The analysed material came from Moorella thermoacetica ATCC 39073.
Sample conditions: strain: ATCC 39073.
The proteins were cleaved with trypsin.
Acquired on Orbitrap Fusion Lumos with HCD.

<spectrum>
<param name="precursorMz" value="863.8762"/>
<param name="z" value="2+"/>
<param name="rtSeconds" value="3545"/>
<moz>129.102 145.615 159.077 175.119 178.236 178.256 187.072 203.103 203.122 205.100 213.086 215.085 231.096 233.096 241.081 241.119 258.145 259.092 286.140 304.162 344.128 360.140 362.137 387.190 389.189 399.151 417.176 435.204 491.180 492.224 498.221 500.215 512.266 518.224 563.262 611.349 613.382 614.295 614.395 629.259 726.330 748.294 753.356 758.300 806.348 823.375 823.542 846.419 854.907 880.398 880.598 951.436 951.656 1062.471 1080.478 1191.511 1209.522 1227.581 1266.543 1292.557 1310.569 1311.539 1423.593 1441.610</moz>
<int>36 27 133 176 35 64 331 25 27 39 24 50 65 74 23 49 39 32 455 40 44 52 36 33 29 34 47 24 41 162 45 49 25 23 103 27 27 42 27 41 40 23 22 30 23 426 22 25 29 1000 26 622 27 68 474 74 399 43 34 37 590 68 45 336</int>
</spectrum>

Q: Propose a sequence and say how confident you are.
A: {"DAVMTEEAGPYAGMER": "99%"}

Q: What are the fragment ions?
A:
175.119  y1 +R
304.162  y2 +E
435.204  y3 +M
492.224  y4 +G
563.262  y5 +A
726.330  y6 +Y
823.375  y7 +P
880.398  y8 +G
951.436  y9 +A
1080.478  y10 +E
1209.522  y11 +E
1310.569  y12 +T
1441.610  y13 +M
187.072  b2 +DA
286.140  b3 +V
417.176  b4 +M
518.224  b5 +T
1292.557  b13
1423.593  b14 +M
1062.471  y10-H2O
1191.511  y11-H2O
500.215  b5-H2O
629.259  b6-H2O
758.300  b7-H2O
159.077  a2
258.145  a3
389.189  a4
203.103  internal TE-CO
205.100  internal MT-CO
213.086  internal TE-H2O
215.085  internal MT-H2O
231.096  internal TE
233.096  internal MT
241.081  internal EE-H2O
259.092  internal EE
344.128  internal MTE-H2O
360.140  internal TEE
362.137  internal MTE
491.180  internal MTEE

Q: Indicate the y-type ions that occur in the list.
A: y1, y2, y3, y4, y5, y6, y7, y8, y9, y10, y11, y12 and y13.

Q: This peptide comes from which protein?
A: Valine--tRNA ligase (valS, Q2RL27), residues 301 to 316; it is shared, with other genes numbering 1.

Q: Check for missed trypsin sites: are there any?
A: There are none.